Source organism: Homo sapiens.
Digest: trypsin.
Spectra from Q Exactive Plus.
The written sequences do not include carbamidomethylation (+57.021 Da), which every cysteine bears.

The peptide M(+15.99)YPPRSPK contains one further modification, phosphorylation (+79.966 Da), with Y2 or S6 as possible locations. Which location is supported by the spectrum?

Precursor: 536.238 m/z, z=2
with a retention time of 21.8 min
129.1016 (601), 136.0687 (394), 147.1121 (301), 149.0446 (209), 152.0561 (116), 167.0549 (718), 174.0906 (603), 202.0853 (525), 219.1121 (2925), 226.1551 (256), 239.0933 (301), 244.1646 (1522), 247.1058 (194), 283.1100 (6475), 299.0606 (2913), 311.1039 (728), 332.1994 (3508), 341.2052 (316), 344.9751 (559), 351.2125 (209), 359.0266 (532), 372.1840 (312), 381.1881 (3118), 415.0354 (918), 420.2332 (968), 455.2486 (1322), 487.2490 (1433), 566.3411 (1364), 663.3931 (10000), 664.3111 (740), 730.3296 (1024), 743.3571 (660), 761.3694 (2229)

Evidence: y6 2+ at 381.1881, y5 at 664.3111 and y6 at 761.3694. Fits S6. Does not fit Y2. Site = S6; peptide = M(+15.99)YPPRS(+79.97)PK.

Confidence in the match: high, 99%
Marked peaks: 129.1016 is y1-H2O, 147.1121 is y1, 226.1551 is y2-H2O, 244.1646 is y2, 247.1058 is b2-CH4SO, 283.1100 is a2, 311.1039 is b2, 332.1994 is y6-H3PO4 2+, 351.2125 is PPR internal, 372.1840 is y6-H2O 2+, 381.1881 is y6 2+, 487.2490 is p-H3PO4 2+, 566.3411 is y5-H3PO4, 663.3931 is y6-H3PO4, 664.3111 is y5, 730.3296 is b6-H3PO4, 743.3571 is y6-H2O, 761.3694 is y6